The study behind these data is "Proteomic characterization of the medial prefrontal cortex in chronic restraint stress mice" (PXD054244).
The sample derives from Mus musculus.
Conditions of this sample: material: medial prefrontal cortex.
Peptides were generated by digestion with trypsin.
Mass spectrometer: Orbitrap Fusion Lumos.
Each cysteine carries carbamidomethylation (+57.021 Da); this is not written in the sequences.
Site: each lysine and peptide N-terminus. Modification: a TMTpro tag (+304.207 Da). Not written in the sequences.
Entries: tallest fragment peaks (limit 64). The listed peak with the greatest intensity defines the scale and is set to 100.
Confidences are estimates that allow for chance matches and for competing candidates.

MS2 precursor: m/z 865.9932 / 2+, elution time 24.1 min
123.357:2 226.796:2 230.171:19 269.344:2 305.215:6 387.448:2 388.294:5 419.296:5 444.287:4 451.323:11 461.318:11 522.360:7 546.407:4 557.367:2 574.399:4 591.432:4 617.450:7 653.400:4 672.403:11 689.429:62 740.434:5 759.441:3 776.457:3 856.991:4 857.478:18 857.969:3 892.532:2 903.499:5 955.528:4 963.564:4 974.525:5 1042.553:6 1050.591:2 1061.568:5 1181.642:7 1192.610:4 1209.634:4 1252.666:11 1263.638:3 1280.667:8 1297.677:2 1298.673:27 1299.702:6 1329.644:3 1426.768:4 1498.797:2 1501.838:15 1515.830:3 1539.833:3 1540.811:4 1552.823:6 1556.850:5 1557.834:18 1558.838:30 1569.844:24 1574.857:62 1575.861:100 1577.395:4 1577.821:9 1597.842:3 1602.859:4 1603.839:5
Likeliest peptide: RLDSGSASMAK
P(correct): 99%
Calculated mass: 1729.9642 Da
Cleavages seen: 8 of 10
Annotated peaks: cleaved tag = 305.215 | y1 = 451.323 | b1 = 461.318 | y2 = 522.360 | a2 = 546.407 | b2 = 574.399 | y3 = 653.400 | b3-NH3 = 672.403 | b3 = 689.429 | y4 = 740.434 | b4-NH3 = 759.441 | b4 = 776.457 | prec-H2O++ = 856.991 | prec-NH3++ = 857.478 | b6-NH3 = 903.499 | y7 = 955.528 | b7-NH3 = 974.525 | y8 = 1042.553 | b8-NH3 = 1061.568 | b9-NH3 = 1192.610 | b9 = 1209.634 | y10-H2O = 1252.666 | b10-NH3 = 1263.638 | b10 = 1280.667